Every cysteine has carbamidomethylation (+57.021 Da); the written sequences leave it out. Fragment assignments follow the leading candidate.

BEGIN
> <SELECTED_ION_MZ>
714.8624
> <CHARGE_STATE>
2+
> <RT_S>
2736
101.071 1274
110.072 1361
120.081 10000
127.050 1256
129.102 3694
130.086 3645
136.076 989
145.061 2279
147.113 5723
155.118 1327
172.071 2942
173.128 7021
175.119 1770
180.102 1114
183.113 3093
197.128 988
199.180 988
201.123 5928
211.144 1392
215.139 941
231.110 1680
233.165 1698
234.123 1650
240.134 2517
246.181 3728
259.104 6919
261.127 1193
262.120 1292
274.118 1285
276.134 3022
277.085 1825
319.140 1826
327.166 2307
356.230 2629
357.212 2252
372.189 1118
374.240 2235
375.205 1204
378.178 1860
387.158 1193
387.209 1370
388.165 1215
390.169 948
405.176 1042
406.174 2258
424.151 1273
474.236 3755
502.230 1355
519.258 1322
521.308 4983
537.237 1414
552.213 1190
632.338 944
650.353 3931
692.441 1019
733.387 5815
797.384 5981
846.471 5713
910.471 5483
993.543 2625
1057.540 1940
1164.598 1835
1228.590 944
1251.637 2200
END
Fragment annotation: 147.113 (y1 +K), 246.181 (y2 +V), 374.240 (y3 +Q), 521.308 (y4 +F), 650.353 (y5 +E), 797.384 (y6 +M(+15.99)), 910.471 (y7 +L), 1057.540 (y8 +F), 201.123 (b2 +IS), 372.189 (b4 +GN), 519.258 (b5 +F), 632.338 (b6 +L), 129.102 (y1-H2O), 130.086 (y1-NH3), 356.230 (y3-H2O), 357.212 (y3-NH3), 733.387 (y6-CH4SO), 846.471 (y7-CH4SO), 993.543 (y8-CH4SO), 1164.598 (y10-CH4SO), 1251.637 (y11-CH4SO), 183.113 (b2-H2O), 240.134 (b3-H2O), 502.230 (b5-NH3), 173.128 (a2), 127.050 (internal-SG-H2O), 145.061 (internal-SG), 172.071 (internal-GN), 234.123 (internal-NF-CO), 259.104 (internal-SGN), 261.127 (internal-LM(+15.99)), 262.120 (internal-NF), 276.134 (internal-FQ), 277.085 (internal-M(+15.99)E), 319.140 (internal-GNF), 375.205 (internal-NFL), 390.169 (internal-LM(+15.99)E), 405.176 (internal-EFQ), 406.174 (internal-SGNF), 424.151 (internal-M(+15.99)EF), 537.237 (internal-FLM(+15.99)E), 552.213 (internal-M(+15.99)EFQ), 101.071 (imm(Q)), 120.081 (imm(F))
ID: ISGNFLM(+15.99)EFQVK - 99%
PTMs: oxidation on M7 | Formula: C65H101N15O19S | Explained intensity: 82% | Bonds covered: 9 of 11 | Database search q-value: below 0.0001 | Protein match: Poly(A) RNA polymerase, mitochondrial (MTPAP, Q9NVV4) | Location: 261-272 | Precursor neutral mass: 1427.710 Da

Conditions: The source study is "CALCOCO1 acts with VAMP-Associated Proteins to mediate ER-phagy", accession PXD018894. Derived from Homo sapiens. Recorded for this sample: strain: Flp-In T-REx HEK293; material: cell lysate; genotype: stable expression of EGFP-CALCOCO1; treatment: bait: EGFP-CALCOCO1; extract: GFP immunoprecipitate. Proteins were cut into peptides with trypsin. These are HCD spectra acquired on Q Exactive.